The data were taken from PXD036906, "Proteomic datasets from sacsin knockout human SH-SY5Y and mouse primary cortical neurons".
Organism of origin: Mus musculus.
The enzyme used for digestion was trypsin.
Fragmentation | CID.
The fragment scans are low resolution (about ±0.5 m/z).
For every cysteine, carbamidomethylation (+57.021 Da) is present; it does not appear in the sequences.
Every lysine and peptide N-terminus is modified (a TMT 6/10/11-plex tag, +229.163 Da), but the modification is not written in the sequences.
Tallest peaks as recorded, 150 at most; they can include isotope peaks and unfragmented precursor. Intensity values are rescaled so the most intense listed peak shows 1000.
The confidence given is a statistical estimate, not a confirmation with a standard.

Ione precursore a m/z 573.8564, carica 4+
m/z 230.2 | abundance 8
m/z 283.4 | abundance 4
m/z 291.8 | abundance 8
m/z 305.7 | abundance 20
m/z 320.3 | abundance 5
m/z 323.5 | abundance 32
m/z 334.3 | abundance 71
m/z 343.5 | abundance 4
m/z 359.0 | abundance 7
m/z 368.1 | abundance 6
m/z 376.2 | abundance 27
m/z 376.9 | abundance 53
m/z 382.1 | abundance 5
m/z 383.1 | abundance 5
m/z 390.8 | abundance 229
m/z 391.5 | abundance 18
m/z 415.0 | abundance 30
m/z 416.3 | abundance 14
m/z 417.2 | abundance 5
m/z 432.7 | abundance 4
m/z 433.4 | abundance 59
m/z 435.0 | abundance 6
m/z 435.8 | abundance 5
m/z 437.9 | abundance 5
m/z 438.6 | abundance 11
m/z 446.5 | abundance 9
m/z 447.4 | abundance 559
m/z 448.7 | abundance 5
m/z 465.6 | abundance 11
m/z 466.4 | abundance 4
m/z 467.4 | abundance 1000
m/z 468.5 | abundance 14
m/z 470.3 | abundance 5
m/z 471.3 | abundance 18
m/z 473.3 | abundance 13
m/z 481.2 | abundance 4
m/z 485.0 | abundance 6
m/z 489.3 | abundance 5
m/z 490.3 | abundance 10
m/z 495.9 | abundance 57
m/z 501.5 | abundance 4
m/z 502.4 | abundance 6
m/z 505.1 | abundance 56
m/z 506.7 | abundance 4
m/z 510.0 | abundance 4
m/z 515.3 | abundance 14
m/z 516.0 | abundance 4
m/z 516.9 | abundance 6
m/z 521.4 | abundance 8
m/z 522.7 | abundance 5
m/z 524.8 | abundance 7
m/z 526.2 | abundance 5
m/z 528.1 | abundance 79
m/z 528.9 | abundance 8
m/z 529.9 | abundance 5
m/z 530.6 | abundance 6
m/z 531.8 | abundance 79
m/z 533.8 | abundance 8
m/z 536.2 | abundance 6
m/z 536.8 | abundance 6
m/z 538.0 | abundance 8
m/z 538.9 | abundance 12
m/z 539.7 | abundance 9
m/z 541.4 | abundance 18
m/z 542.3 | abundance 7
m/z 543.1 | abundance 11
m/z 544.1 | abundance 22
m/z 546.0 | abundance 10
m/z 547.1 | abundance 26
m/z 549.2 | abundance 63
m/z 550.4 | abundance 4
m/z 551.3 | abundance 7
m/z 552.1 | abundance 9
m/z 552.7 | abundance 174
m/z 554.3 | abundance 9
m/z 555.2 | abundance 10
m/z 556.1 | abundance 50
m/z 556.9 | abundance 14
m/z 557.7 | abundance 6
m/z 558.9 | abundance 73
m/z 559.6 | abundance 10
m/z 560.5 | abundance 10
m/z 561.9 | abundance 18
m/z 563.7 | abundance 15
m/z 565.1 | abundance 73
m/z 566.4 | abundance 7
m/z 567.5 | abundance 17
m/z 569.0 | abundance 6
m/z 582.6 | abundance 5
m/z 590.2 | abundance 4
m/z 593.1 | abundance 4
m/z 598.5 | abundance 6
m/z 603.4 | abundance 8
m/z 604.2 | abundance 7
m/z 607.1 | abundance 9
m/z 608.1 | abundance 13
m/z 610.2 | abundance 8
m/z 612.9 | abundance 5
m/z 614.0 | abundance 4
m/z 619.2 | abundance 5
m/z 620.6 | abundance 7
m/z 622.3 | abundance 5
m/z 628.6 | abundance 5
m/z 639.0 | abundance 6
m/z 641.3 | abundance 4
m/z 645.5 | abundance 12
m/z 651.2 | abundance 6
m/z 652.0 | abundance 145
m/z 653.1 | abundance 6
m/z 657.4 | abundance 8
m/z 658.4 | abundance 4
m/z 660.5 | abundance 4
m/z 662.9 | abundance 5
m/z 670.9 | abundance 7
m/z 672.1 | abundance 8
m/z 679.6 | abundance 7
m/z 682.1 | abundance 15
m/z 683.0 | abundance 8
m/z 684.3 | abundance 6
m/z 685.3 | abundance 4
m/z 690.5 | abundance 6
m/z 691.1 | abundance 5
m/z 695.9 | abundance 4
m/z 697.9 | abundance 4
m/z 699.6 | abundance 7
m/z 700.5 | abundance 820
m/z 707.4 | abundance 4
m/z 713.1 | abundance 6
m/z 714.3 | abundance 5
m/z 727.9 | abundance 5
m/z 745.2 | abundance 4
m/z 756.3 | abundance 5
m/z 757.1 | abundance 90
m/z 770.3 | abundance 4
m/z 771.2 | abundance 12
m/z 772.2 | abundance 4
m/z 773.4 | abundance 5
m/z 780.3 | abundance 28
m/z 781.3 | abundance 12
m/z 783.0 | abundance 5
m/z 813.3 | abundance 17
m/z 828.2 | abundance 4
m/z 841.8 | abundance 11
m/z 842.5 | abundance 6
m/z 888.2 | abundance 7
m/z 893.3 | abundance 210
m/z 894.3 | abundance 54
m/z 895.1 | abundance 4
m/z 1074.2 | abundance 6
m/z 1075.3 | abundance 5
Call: ENHGLLPPLYKPVK
Confidence: high
Alternative assignments: none
Monoisotopic mass: 2291.3974 Da
Mass error: -0.4 ppm
Intensity explained: 66%
Cleavages seen: 6 of 13
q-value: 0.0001
Species: Mus musculus
Annotation:
376.2	y1+
547.1	y5++
652.0	y7++
700.5	y8++
467.4	y8+++
757.1	y9++
505.1	y9+++
334.3	b4++
780.3	b5+
390.8	b5++
893.3	b6+
447.4	b6++
495.9	b7++
781.3	b5+ isotope
894.3	b6+ isotope